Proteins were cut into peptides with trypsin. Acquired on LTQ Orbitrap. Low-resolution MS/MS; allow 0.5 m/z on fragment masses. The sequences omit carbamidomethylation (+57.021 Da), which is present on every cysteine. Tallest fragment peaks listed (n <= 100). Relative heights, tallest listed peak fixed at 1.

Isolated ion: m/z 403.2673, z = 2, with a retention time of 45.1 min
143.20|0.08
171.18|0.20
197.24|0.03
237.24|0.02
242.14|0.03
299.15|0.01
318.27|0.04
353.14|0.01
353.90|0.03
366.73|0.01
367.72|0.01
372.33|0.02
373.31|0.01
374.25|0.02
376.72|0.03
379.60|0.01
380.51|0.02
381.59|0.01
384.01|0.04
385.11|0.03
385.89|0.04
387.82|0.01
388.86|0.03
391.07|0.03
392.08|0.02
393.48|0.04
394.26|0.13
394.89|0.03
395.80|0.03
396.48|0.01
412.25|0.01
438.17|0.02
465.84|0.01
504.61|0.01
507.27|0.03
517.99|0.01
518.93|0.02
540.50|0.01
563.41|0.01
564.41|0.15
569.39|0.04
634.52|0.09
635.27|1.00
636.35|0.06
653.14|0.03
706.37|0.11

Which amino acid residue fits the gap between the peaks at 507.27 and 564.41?
Observed 57.14, residue mass 57.02, matched to glycine (G).

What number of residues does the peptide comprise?
The peptide has 8 residues.

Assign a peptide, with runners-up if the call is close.
VAAGLQIK[Label:13C(6)]
Assignment confidence: 99%

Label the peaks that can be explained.
143.20: a2
171.18: b2
242.14: b3
318.27: y6++
353.90: y7++
507.27: y4
564.41: y5
635.27: y6
706.37: y7

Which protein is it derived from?
Importin subunit beta-1 (Kpnb1, P70168), residues 55 to 62.

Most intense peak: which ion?
The peak at m/z 635.27 comes from y6, that is, the last 6 residues (AGLQIK), charge 1+.

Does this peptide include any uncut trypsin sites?
It has none.